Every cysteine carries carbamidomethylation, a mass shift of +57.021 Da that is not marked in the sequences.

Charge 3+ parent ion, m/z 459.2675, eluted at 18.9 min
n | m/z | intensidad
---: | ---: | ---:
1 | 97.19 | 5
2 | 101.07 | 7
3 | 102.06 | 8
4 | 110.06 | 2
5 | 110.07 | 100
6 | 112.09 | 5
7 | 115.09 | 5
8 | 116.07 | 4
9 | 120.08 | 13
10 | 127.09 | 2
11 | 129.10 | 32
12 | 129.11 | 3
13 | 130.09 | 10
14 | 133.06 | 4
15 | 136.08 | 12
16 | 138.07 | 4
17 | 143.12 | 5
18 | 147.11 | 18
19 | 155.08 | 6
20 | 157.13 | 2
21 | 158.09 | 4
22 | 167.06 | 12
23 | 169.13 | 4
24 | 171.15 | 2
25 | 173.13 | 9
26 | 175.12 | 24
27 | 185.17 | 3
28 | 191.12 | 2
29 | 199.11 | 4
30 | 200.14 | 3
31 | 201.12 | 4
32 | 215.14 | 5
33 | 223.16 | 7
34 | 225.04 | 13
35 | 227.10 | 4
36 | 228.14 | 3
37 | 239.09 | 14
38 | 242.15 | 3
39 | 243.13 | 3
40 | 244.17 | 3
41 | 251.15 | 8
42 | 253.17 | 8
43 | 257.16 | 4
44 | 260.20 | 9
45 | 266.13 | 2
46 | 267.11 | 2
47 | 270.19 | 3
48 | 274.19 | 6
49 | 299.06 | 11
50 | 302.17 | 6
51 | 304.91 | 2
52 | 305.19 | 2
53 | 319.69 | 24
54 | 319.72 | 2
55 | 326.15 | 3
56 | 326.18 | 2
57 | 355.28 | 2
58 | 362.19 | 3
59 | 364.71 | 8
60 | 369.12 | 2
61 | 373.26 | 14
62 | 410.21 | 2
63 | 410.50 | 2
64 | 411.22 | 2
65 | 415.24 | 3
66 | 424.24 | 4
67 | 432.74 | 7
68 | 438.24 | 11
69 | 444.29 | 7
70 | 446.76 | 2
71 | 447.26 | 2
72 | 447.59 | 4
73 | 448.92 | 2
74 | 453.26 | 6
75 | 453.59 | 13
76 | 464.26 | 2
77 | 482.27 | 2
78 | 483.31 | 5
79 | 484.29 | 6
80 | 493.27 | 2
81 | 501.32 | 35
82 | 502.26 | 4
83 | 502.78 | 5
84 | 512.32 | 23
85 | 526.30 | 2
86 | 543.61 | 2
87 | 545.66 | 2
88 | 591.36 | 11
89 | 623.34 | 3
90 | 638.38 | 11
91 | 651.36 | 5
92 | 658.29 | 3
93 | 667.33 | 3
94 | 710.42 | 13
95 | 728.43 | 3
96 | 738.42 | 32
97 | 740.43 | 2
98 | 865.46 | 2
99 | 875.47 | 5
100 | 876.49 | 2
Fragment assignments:
| m/z | ion |
|---|---|
| 175.12 | y1 +R |
| 274.19 | y2 +V |
| 373.26 | y3 +V |
| 501.32 | y4 +Q |
| 638.38 | y5 +H |
| 319.69 | y5^2+ |
| 432.74 | y7^2+ +PE |
| 270.19 | b2 +IR |
| 512.32 | b4 +LE |
| 305.19 | b5^2+ +P |
| 738.42 | b6 +E |
| 875.47 | b7 +H |
| 438.24 | b7^2+ |
| 502.26 | b8^2+ +Q |
| 158.09 | y1-NH3 |
| 257.16 | y2-NH3 |
| 483.31 | y4-H2O |
| 484.29 | y4-NH3 |
| 623.34 | y10-NH3^2+ |
| 253.17 | b2-NH3 |
| 127.09 | b2-NH3^2+ |
| 591.36 | b5-H2O |
| 493.27 | b8-H2O^2+ |
| 355.28 | a3 |
| 710.42 | a6 |
| 453.26 | p-H2O^3+ |
| 453.59 | p-NH3^3+ |
| 199.11 | internal-EP-CO |
| 200.14 | internal-QV-CO |
| 215.14 | internal-LE-CO |
| 227.10 | internal-EP |
| 228.14 | internal-QV |
| 243.13 | internal-LE |
| 266.13 | internal-HQ |
| 267.11 | internal-EH |
| 101.07 | immonium Q |
| 102.06 | immonium E |
| 110.07 | immonium H |
| 112.09 | immonium R-NH3 |
Interpretation: IRLEPEHQVVR [high, 99%]
PTMs: none
Calculated monoisotopic mass: 1374.7732 Da
Precursor mass error: +5.4 ppm
Explained intensity: 57%
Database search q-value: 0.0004
Order not fixed by the main ion series: I1-R2, L3-E4

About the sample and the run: The protein sample was treated with trypsin for digestion. The measurements were made on Q Exactive HF.